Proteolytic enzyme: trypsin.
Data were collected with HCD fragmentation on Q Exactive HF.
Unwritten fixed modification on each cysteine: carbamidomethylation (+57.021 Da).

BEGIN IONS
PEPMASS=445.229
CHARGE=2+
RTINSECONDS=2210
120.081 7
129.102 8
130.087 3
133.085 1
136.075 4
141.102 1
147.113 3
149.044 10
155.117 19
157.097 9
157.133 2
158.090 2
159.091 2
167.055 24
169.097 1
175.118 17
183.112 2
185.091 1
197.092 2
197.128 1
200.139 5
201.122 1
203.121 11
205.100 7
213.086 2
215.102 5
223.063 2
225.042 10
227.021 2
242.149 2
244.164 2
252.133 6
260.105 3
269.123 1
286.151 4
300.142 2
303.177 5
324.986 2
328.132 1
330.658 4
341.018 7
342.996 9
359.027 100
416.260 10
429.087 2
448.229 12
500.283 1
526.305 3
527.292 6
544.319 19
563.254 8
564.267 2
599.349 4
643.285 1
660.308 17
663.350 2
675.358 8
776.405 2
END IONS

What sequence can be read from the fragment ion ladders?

Precursor m/z 445.229, charge 2+, neutral mass 888.443 Da.

y series | from C-terminus | start H2O + H+ (19.018):
y1 175.118: +156.100 = R
y2 303.177: +128.059 = Q
y3 416.260: +113.083 = L/I
y4 544.319: +128.059 = Q
y5 675.358: +131.039 = M
y6 776.405: +101.047 = T
Subtracting the last y ion from MH+: 113.05 = A with the terminal +42.01

Record: peptide (+42.01)-ATMQLQR, matched; mass 888.449 Da, calculated. Telling L from I takes more than these masses.

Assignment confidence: almost certain
Marked peaks: 175.12 -> y1 +R | 303.18 -> y2 +Q | 416.26 -> y3 +L | 544.32 -> y4 +Q | 675.36 -> y5 +M | 776.41 -> y6 +T | 215.10 -> b2 +(+42.01)-AT | 158.09 -> y1-NH3 | 286.15 -> y2-NH3 | 526.31 -> y4-H2O | 527.29 -> y4-NH3 | 197.09 -> b2-H2O | 328.13 -> b3-H2O